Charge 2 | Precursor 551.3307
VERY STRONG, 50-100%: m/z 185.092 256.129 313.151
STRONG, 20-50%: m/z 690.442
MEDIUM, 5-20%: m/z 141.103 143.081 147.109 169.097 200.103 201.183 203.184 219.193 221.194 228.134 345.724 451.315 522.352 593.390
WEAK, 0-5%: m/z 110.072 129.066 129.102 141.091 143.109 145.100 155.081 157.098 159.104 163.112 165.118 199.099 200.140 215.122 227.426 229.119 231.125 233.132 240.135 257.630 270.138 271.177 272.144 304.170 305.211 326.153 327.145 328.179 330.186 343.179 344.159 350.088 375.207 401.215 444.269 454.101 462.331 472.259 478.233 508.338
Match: (+42.01)-AAAGVPAAK(+304.21)
Assignment confidence: secure
Modifications: acetylation on the N-terminus and an iTRAQ 8-plex tag on K9 | Molecular formula: C42[13C]7H84N13[15N]O14 | Theoretical neutral mass: 1100.6497 Da | Intensity explained: 78% | Cleavages seen: 7 of 8 | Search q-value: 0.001 | Residues the ladder does not order: A1-A2
Fragment assignments: internal AG (129.066), internal PA-CO (141.103), internal AA (143.081), a2 (157.098), internal PA (169.097), b2 (185.092), internal AAG (200.103), a3 (228.134), internal PAA (240.135), b3 (256.129), intact tag (305.211), b4 (313.151), y4²⁺ (345.724), y1 (451.315), y2 (522.352), y3 (593.390), y4 (690.442)

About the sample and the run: Sample source (organism): Capra hircus. Sample conditions: strain: Anhui white goat; material: ovary; itraq mix: prepubertal and pubertal ovaries. Peptides were produced with trypsin as the protease. Run on Q Exactive HF.